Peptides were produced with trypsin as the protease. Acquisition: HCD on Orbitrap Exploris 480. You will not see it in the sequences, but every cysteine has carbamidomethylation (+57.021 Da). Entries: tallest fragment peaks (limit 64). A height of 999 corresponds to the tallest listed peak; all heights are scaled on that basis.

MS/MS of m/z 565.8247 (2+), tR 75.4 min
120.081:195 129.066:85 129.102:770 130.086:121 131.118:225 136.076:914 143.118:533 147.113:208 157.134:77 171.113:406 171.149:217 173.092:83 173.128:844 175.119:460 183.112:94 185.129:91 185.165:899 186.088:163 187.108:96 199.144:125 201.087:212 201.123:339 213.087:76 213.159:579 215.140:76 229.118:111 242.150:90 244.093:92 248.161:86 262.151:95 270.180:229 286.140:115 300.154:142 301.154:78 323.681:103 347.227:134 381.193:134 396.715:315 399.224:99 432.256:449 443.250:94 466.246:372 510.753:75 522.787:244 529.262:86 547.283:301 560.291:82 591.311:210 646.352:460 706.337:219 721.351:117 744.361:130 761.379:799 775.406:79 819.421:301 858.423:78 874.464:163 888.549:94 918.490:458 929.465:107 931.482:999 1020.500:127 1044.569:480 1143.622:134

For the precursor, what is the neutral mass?
1129.635 Da, from (m/z − 1.00728) × 2.

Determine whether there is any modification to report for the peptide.
No modification to report.

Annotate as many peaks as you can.
- 175.119: y(1)
- 262.151: y(2)
- 591.311: y(5)
- 706.337: y(6)
- 819.421: y(7)
- 918.490: y(8)
- 213.159: b(2)
- 185.165: a(2)

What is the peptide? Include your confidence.
VIVIDISESR
Confidence in the match: almost certain

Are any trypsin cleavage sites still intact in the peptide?
None.

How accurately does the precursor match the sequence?
The theoretical value, m/z 565.8244, yields a relative error of +0.5 ppm.

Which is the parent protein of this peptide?
Peptide deformylase (def, Q1LHD9), residues 58 to 67.

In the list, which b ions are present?
b2.